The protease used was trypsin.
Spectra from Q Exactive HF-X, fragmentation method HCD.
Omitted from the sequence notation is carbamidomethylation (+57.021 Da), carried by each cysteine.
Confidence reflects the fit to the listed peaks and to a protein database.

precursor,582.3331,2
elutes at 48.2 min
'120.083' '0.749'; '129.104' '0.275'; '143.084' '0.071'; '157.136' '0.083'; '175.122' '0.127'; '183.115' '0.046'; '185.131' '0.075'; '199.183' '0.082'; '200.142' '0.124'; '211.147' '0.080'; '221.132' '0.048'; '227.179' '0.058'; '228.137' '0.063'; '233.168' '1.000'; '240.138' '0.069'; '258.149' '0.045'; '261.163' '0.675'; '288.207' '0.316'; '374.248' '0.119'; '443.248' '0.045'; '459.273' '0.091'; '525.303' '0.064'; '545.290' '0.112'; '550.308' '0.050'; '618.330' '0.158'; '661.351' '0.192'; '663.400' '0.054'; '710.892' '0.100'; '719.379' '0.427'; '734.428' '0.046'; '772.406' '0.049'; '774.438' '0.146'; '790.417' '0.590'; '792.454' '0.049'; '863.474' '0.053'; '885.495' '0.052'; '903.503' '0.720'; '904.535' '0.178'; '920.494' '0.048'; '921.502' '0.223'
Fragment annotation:
mz,ion
175.122,y1 +R
288.207,y2 +L
618.330,y5 +SQD
719.379,y6 +T
790.417,y7 +A
903.503,y8 +L
261.163,b2 +FL
374.248,b3 +L
772.406,y7-18
885.495,y8-18
443.248,y8-18(2+)
233.168,a2
157.136,internal LA-28
185.131,internal LA
199.183,internal LL-28
227.179,internal LL
120.083,imm(F)
Rank 1: FLLATSQDLR (confident, 99%)
Modifications: none
Elemental formula: C52H86N14O16
Precursor error: +14.6 ppm
Intensity explained: 71%
Cleavages seen: 6 of 9
Neutral mass: 1162.652 Da
Order taken from the database: F1-L2, S6-D8